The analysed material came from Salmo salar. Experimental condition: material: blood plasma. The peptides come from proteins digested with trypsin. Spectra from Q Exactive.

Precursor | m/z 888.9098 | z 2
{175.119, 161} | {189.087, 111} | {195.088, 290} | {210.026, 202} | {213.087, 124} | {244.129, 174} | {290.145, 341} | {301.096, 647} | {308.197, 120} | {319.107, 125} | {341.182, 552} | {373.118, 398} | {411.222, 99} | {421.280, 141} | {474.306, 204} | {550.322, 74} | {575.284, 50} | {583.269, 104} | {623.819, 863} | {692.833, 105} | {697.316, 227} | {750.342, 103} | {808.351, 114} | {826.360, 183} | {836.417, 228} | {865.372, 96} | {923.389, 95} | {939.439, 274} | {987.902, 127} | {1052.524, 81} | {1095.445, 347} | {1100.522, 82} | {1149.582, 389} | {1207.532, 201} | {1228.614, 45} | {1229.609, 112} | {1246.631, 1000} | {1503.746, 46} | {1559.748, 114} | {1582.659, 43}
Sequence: ASC[Carbamidomethyl]PDPPIIENGDYTK (confidence 99%)
Modified residues: carbamidomethylation on C3
Formula: C76H117N19O28S
Precursor mass error: +0.8 ppm
Intensity explained: 59%
Backbone bonds with an ion: 9 of 15
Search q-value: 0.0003
Taxon: Salmo salar
Measured neutral mass: 1775.805 Da
Identified fragments:
m/z 1246.63: y11
m/z 623.82: y11(2+)
m/z 301.10: b3-18
m/z 373.12: int(C[Carbamidomethyl]PD)
m/z 1149.58: y10
m/z 939.44: y8
m/z 697.32: y6
m/z 826.36: y7
m/z 421.28: int(PPII)
m/z 319.11: b3
m/z 213.09: int(PD)
m/z 308.20: int(PPI)
m/z 808.35: y7-18
m/z 1229.61: y11-17
m/z 583.27: y5
m/z 411.22: y3
m/z 1052.52: y9
m/z 550.32: int(PPIIE)
m/z 575.28: y10(2+)
m/z 1228.61: y11-18